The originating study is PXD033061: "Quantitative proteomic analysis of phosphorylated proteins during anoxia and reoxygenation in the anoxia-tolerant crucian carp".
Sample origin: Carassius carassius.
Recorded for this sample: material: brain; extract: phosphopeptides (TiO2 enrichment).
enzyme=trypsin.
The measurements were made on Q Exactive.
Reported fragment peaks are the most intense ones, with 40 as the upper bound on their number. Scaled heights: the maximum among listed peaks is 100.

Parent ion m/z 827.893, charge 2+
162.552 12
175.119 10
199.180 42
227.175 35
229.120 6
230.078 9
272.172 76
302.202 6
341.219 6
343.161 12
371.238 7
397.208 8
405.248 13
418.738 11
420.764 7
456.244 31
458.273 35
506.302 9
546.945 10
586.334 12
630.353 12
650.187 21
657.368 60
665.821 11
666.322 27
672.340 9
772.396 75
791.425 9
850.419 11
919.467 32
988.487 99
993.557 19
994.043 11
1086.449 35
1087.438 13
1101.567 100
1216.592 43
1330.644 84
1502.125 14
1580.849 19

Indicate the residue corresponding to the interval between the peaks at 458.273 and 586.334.
Gap of 128.061 observed, consistent with residue mass 128.059 for glutamine (Q).

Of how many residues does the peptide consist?
Residues: 14.

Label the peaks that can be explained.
{"y1": 175.119, "a2": 199.180, "b2": 227.175, "int. DL": 229.120, "int. ND": 230.078, "y2": 272.172, "b3": 341.219, "int. LND": 343.161, "y3": 371.238, "b4": 456.244, "y4": 458.273, "y5": 586.334, "y6": 657.368, "y12-H3PO4²⁺": 665.821, "y7": 772.396, "y8": 919.467, "y9-H3PO4": 988.487, "y10-H3PO4": 1101.567, "y11-H3PO4": 1216.592, "y12-H3PO4": 1330.644}

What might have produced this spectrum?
{"ILNDLS[Phospho]FDAQSVPR": "99%"}